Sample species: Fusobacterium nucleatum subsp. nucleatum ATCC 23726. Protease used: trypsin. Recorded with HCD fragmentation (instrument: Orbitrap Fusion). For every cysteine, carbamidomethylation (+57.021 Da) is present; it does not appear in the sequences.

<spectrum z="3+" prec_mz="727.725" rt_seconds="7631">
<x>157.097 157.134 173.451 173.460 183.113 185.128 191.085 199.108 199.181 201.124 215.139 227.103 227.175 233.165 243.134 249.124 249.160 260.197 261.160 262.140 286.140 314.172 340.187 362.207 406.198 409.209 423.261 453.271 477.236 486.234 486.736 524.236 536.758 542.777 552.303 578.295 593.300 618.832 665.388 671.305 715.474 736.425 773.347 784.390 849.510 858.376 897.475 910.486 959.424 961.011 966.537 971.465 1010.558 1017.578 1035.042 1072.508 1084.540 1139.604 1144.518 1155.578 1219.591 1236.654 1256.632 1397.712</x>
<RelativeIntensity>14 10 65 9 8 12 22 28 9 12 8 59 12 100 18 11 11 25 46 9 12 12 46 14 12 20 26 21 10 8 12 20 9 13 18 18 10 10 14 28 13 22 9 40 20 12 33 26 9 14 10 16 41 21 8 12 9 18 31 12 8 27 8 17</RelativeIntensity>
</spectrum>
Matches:
#1 IFTPSSREDWLLALEYIK, probability 99%
Chemical formula: C103H157N23O29
Theoretical neutral mass: 2180.1518 Da
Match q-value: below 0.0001
Source protein: PH domain-containing protein (HMPREF0397_0053, D5RA18)
Precursor neutral mass: 2180.153 Da
Residues whose order the peaks leave open: I1-F2, P4-L11, I17-K18
Assigned peaks: 233.165 -> a2 | 261.160 -> b2 | 423.261 -> y3 | 910.486 -> y15²⁺ | 260.197 -> y2 | 736.425 -> y6 | 849.510 -> y7 | 552.303 -> y4 | 362.207 -> b3 | 961.011 -> y16²⁺ | 665.388 -> y5 | 286.140 -> int. TPS | 406.198 -> int. LEY | 314.172 -> int. ALE | 477.236 -> int. ALEY